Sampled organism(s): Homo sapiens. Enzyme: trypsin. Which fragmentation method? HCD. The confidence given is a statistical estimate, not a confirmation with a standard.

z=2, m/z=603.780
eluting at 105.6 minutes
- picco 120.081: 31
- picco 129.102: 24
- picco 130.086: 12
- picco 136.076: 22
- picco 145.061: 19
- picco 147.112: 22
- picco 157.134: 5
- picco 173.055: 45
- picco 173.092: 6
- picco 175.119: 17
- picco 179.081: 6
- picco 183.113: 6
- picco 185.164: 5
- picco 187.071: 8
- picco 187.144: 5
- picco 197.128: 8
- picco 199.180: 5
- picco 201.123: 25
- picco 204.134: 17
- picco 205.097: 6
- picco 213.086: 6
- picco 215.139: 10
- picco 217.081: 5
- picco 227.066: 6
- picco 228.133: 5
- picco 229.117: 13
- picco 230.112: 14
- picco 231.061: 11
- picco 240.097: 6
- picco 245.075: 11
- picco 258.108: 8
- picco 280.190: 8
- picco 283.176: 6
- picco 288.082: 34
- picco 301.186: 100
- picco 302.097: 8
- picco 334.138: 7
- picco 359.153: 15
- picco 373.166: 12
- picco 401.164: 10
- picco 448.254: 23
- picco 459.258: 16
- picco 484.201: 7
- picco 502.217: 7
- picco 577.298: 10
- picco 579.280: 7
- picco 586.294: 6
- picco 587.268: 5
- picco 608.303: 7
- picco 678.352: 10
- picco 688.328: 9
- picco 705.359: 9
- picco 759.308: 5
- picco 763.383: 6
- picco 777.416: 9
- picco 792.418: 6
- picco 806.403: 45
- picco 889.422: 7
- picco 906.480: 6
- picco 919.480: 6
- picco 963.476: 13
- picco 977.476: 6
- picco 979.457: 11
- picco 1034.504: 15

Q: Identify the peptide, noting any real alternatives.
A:
#1 (carb)-EDITQEFPGK | almost certain

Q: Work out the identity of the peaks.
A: {"120.081": "imm(F)", "129.102": "y1-H2O", "130.086": "y1-NH3", "145.061": "a1", "147.112": "y1", "173.055": "b1", "187.144": "internal-IT-CO", "197.128": "internal-IT-H2O", "201.123": "internal-DI-CO", "204.134": "y2", "215.139": "internal-IT", "229.117": "internal-DI", "230.112": "internal-TQ", "240.097": "internal-QE-H2O", "258.108": "internal-QE", "283.176": "y3-H2O", "288.082": "b2", "301.186": "y3", "359.153": "internal-TQE", "373.166": "a3", "401.164": "b3", "448.254": "y4", "484.201": "b4-H2O", "502.217": "b4", "577.298": "y5", "688.328": "y6-NH3", "705.359": "y6", "759.308": "b6", "806.403": "y7", "919.480": "y8", "1034.504": "y9"}